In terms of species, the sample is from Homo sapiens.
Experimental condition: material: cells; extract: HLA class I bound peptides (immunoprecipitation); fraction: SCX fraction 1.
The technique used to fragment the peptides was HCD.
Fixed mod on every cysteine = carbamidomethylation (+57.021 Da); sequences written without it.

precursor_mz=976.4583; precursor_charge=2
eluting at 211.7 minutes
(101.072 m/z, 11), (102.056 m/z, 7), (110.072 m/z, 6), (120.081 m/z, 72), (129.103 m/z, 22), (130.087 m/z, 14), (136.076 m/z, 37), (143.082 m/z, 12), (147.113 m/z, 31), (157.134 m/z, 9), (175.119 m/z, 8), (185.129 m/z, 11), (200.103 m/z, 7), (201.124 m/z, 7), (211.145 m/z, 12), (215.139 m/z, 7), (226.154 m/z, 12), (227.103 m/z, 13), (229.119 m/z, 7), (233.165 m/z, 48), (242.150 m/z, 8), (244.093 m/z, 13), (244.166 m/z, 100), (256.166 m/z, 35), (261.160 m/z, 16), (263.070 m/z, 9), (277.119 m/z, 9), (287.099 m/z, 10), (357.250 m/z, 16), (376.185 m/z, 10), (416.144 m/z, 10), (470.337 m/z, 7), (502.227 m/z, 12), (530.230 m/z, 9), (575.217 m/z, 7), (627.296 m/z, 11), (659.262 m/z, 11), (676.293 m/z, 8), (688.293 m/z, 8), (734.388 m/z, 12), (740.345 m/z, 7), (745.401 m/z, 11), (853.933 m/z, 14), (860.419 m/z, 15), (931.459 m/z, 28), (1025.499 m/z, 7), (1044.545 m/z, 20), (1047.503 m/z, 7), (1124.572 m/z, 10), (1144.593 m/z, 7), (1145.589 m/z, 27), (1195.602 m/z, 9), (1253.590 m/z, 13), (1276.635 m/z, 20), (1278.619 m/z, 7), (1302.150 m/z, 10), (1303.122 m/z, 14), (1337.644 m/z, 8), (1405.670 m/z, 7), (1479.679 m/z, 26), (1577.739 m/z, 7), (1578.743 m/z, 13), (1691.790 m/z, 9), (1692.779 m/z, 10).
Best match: FLDGNEMTLADCN[Deamidated]LLPK
P(correct): 99%
Also possible: none
Mods: deamidation on N13; Calculated monoisotopic mass: 1950.9067 Da; Intensity explained: 61%; Residues whose order the peaks leave open: F1-L2, G4-N5, C12-N13
Peaks accounted for:
ion	m/z
y1	147.113
y2	244.166
y3	357.250
y4	470.337
y6	745.401
y7	860.419
y8	931.459
y9	1044.545
y10	1145.589
y11	1276.635
y12	1405.670
b2	261.160
b3	376.185
b6	676.293
y1-H2O	129.103
y1-NH3	130.087
y2-H2O	226.154
b5-NH3	530.230
b6-NH3	659.262
a2	233.165
internal LA-CO	157.134
internal LA	185.129
internal LD-CO	201.124
internal LP	211.145
internal TL	215.139
internal LD	229.119
internal NE	244.093
internal DGN	287.099
internal DGNE	416.144
imm. E	102.056
imm. F	120.081